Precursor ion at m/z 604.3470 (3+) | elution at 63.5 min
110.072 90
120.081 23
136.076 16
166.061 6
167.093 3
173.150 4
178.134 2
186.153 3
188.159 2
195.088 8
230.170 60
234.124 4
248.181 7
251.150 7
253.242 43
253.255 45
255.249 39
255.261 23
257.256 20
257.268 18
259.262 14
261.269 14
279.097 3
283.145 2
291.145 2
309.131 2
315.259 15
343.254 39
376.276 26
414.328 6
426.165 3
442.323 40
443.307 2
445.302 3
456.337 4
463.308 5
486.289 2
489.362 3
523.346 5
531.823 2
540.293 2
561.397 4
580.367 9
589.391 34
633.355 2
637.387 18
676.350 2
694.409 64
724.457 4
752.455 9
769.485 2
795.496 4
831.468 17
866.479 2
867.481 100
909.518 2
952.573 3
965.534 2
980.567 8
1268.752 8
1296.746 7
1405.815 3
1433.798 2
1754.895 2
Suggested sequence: [+229.1629]-LVFYDLHGGGFK[+229.1629] [0.99]
Mods: a TMT 6/10/11-plex tag on the N-terminus and a TMT 6/10/11-plex tag on K12
Molecular formula: C82[13C]8H133N17[15N]2O20
Error: +0.5 ppm
Share of listed intensity explained: 67%
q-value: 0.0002
From protein: Lysine--tRNA ligase (KIW84_014071, A0A9D5GYN3)
Fragment ions: 110.072 = immonium H | 120.081 = immonium F | 136.076 = immonium Y | 167.093 = internal-HG-CO | 195.088 = internal-HG | 230.170 = intact tag | 251.150 = internal-LH | 279.097 = internal-YD | 309.131 = internal-HGGG | 315.259 = a(1) | 343.254 = b(1) | 376.276 = y(1) | 414.328 = a(2) | 426.165 = internal-FYD | 442.323 = b(2) | 523.346 = y(2) | 561.397 = a(3) | 580.367 = y(3) | 589.391 = b(3) | 637.387 = y(4) | 676.350 = y(10)-H2O^2+ | 694.409 = y(5) | 724.457 = a(4) | 752.455 = b(4) | 831.468 = y(6) | 867.481 = b(5) | 952.573 = a(6) | 980.567 = b(6)

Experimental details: The sample was obtained from Lathyrus oleraceus subsp. oleraceus. Digest: trypsin. Tandem mass spectra were obtained on Q Exactive.